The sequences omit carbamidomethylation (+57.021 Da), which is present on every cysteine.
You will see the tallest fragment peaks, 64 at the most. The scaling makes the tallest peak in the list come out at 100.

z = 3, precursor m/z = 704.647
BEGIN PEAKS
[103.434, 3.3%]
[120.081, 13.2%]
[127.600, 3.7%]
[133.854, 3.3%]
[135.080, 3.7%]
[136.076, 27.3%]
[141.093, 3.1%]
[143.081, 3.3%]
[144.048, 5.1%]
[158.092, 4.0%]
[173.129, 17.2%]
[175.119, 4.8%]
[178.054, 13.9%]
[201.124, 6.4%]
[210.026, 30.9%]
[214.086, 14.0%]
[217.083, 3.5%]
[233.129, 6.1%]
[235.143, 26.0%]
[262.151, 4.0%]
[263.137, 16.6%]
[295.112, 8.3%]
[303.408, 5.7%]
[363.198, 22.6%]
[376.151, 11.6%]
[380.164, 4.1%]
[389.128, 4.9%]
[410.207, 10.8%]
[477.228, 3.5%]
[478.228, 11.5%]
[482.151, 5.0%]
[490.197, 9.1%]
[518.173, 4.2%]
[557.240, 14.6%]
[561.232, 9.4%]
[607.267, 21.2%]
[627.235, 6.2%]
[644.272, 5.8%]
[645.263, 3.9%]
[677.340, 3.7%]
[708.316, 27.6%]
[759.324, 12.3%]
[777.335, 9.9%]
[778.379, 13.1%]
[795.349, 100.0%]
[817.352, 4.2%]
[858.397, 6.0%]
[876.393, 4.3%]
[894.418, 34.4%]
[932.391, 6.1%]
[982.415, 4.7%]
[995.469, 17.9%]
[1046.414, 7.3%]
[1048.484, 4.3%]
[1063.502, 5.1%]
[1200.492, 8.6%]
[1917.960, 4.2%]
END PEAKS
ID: YVFM(ox)PYDNATVSTEDTSR (prob. 99%)
PTMs: oxidation on M4 | Molecular formula: C91H134N22O34S | Monoisotopic mass: 2110.9154 Da | Matched intensity: 70% | Order not fixed by the main ion series: Y1-V2, P5-Y6
Interpreted peaks: immonium F at 120.081, immonium Y at 136.076, y1-NH3 at 158.092, int TV-CO at 173.129, y1 at 175.119, int TV at 201.124, int DT at 217.083, a2 at 235.143, y2 at 262.151, b2 at 263.137, int FM(ox) at 295.112, y3 at 363.198, int PYD at 376.151, b3 at 410.207, y4 at 478.228, b4 at 557.240, int PYDNA at 561.232, y5 at 607.267, y6 at 708.316, y7-H2O at 777.335, y7 at 795.349, b6 at 817.352, y8-H2O at 876.393, y8 at 894.418, b7 at 932.391, y9 at 995.469, b8 at 1046.414, y10-H2O at 1048.484, b10-H2O at 1200.492

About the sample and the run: Digestion: trypsin. Instrument: Q Exactive, HCD.